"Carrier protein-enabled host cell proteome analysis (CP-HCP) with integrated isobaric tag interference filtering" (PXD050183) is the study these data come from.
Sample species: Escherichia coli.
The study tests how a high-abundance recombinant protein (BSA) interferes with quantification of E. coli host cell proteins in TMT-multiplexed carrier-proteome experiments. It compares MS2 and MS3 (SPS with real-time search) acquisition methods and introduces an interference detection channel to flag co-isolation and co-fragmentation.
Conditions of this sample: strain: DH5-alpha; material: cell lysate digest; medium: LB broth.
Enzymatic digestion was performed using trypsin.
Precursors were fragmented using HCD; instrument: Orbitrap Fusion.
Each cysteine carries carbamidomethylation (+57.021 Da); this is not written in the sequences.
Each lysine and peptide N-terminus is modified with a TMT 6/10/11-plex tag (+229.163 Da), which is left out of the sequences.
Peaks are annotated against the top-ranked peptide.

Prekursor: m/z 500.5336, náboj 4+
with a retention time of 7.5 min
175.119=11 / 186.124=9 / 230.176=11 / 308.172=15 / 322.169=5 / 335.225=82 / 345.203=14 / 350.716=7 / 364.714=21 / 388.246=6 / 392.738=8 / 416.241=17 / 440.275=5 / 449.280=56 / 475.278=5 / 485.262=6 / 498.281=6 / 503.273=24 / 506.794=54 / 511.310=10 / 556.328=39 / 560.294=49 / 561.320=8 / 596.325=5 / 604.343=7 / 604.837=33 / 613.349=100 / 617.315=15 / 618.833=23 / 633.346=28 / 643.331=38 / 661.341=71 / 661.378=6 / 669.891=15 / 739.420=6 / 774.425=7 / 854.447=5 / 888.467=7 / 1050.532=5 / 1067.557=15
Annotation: 613.349 y8^2, 335.225 y3^2, 661.341 b5, 449.280 y5^2, 506.794 y6^2, 560.294 b4, 556.328 y7^2, 643.331 b5-H2O, 604.837 y8-NH3^2, 633.346 a5, 503.273 b3, 416.241 b2, 669.891 y9^2, 345.203 b1, 175.119 y1, 392.738 y4^2, 774.425 b6, 888.467 b7, 604.343 y8-H2O^2, 661.378 y9-NH3^2, 485.262 b3-H2O, 498.281 y6-NH3^2, 388.246 a2, 440.275 y5-H2O^2, 475.278 a3
ID: DASGTINVDIDHKR
Estimated probability: 99%
Mods: only the fixed ones
Elemental formula: C79[13C]8H145N23[15N]2O28
Precursor mass error: +7.6 ppm
Share of listed intensity explained: 81%
Backbone bonds with an ion: 12 of 13
From protein: Protein YgiW (ygiW, P0ADU6)
Protein positions: 80-93
Organism: Escherichia coli
Residues the ladder does not order: H12-K13